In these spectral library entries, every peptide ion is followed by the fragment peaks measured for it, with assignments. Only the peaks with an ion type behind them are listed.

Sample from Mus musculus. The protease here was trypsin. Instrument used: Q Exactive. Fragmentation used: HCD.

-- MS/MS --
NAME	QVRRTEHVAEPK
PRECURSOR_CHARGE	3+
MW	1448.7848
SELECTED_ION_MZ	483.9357
mass/charge	RA (%)	label
102.056	8	imm E
110.071	20	imm H
112.087	8	imm R-NH3
129.102	43	y1-H2O
130.086	14	y1-NH3
147.113	28	y1
200.138	6	a2
226.154	18	y2-H2O
227.139	6	y2-NH3
244.165	70	y2
385.714	7	b6^2
445.243	17	b7-H2O^2
445.732	10	b7-NH3^2
454.245	28	b7^2
477.925	9	precursor-H2O^3
503.780	20	b8^2
525.298	8	y5-H2O
539.296	26	b9^2
595.311	25	b10-NH3^2
603.819	100	b10^2
ID confidence: 99%

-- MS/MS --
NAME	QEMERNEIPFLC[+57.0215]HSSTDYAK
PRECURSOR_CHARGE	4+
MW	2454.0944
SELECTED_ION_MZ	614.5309
mass/charge	RA (%)	label
201.123	18	y2-NH3
217.081	14	internal TD
217.134	31	internal PF-CO
218.150	16	y2
233.163	12	internal FL-CO
241.081	11	b2-NH3
244.092	9	internal NE
245.129	22	internal PF
261.158	19	internal FL
372.123	15	b3-NH3
381.212	29	y3
400.189	16	internal ERN
450.188	28	b7-H2O^2
450.681	52	b7-NH3^2
454.702	18	y8^2
475.885	26	y12^3
506.730	28	b8-H2O^2
534.721	12	y9^2
555.252	29	b9-H2O^2
591.265	22	y10^2
597.280	20	y5
610.030	32	precursor-H2O^4
610.278	48	precursor-NH3^4
610.528	76	precursor-NH3^4 isotope
610.778	48	precursor-NH3^4 2nd isotope
628.787	16	b10-H2O^2
629.285	19	b10-NH3^2
664.799	17	y11^2
684.309	15	y6
713.324	98	y12^2
733.330	14	y18^3
771.346	47	y7
900.348	100	b7-NH3
908.403	25	y8
1013.445	25	b8-NH3
1029.434	17	b17-NH3^2
ID confidence: 99%

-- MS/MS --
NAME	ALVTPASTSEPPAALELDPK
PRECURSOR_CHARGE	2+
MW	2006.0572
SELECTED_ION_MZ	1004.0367
mass/charge	RA (%)	label
141.102	3	internal PA-CO
157.134	14	a2
169.097	9	internal PA
185.128	33	b2
201.123	23	internal VT
226.153	5	y2-H2O
244.165	41	y2
256.129	7	internal PAS
270.143	7	internal TPA
284.196	29	b3
337.186	6	internal PPAA
357.179	7	internal TPAS
367.232	7	b4-H2O
385.243	26	b4
573.249	16	internal PASTSE
579.312	6	internal PPAALE
601.313	5	y5
785.437	7	y7
811.917	14	y16^2
862.439	10	y17^2
1050.582	100	y10
1179.625	9	y11
1266.650	17	y12
1367.697	8	y13
1454.720	11	y14
1622.832	37	y16
ID confidence: 99%

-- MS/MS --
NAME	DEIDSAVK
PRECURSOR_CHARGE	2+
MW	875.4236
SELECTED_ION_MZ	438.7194
mass/charge	RA (%)	label
72.081	19	imm V
84.045	16	imm E-H2O
84.081	32	imm K-NH3
86.097	100	imm L/I
88.040	21	a1
102.055	18	imm E
129.102	29	y1-H2O
130.086	19	y1-NH3
143.118	44	internal AV-CO
147.113	45	y1
171.113	16	internal AV
201.124	4	internal ID-CO
217.082	98	a2
228.170	3	y2-H2O
229.119	4	internal ID
245.076	61	b2
246.181	11	y2
256.093	11	internal DSA-H2O
274.104	12	internal DSA
317.220	7	y3
373.172	7	internal DSAV
387.187	9	internal IDSA
404.250	22	y4
519.278	38	y5
632.359	41	y6
ID confidence: 99%

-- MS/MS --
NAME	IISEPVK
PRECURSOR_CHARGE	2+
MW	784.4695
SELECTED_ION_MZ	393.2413
mass/charge	RA (%)	label
70.066	8	imm P
72.081	7	imm V
84.045	5	imm E-H2O
84.081	6	imm K-NH3
86.097	100	imm L/I
102.055	5	imm E
129.102	6	y1-H2O
130.086	3	y1-NH3
147.113	11	y1
169.133	5	internal PV-CO
173.129	2	internal IS-CO
183.113	2	internal IS-H2O
197.128	16	internal PV
199.180	22	a2
201.124	1	internal IS
217.082	1	internal SE
227.175	3	b2
246.181	2	y2
314.132	1	internal SEP
325.224	1	y3-H2O
343.233	14	y3
559.307	10	y5
672.393	2	y6
ID confidence: 95%

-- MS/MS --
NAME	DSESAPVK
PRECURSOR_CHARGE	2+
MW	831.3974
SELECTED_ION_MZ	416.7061
mass/charge	RA (%)	label
60.045	11	imm S
70.066	100	imm P
72.081	28	imm V
84.045	21	imm E-H2O
84.081	54	imm K-NH3
88.040	26	a1
101.107	5	imm K
102.055	37	imm E
129.102	51	y1-H2O
130.086	49	y1-NH3
147.113	58	y1
175.071	59	a2
185.057	14	b2-H2O
203.065	24	b2
246.179	4	y2
256.129	6	internal SAP
314.097	11	b3-H2O
343.234	42	y3
350.186	6	y7-H2O^2
414.271	11	y4
501.301	27	y5
612.334	9	y6-H2O
630.347	14	y6
ID confidence: 99%